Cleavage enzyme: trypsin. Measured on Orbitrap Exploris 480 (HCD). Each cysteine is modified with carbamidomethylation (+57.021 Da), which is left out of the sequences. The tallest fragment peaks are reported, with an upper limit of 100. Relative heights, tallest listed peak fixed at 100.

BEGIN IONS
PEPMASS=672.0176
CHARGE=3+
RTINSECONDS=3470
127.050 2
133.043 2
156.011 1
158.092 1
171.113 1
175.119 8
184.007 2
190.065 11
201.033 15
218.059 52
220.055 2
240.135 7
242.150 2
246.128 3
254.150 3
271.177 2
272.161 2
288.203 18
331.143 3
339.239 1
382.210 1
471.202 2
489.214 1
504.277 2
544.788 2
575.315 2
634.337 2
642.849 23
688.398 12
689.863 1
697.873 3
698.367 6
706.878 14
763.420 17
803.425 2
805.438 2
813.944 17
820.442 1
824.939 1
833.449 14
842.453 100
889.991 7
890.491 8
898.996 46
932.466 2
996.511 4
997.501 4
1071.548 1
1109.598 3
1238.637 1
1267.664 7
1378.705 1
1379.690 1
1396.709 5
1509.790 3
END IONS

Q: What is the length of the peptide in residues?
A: Peptide length = 18 residues.

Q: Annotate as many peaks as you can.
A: [(175.119, "y1 +R"), (288.203, "y2 +I"), (504.277, "y4 +SE"), (575.315, "y5 +A"), (688.398, "y6 +L"), (803.425, "y7 +D"), (932.466, "y8 +E"), (544.788, "y9++ +R"), (642.849, "y11++ +PV"), (706.878, "y12++ +Q"), (763.420, "y13++ +I"), (813.944, "y14++ +T"), (842.453, "y15++ +G"), (898.996, "y16++ +I"), (218.059, "b2 +GC"), (331.143, "b3 +I"), (489.214, "b5 +GT"), (158.092, "y1-NH3"), (271.177, "y2-NH3"), (1071.548, "y9-NH3"), (1267.664, "y11-NH3"), (634.337, "y11-NH3++"), (697.873, "y12-H2O++"), (698.367, "y12-NH3++"), (805.438, "y14-NH3++"), (833.449, "y15-H2O++"), (889.991, "y16-H2O++"), (890.491, "y16-NH3++"), (471.202, "b5-H2O"), (190.065, "a2"), (171.113, "int. IG"), (242.150, "int. IQ"), (254.150, "int. IGT-H2O"), (272.161, "int. IGT"), (133.043, "immonium C(cam)")]

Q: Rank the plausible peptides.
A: GCIGTIQPVREDLASEIR
Conf.: 0.99

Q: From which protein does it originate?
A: AMMECR1 domain-containing protein (Q6EXA5), residues 301 to 318.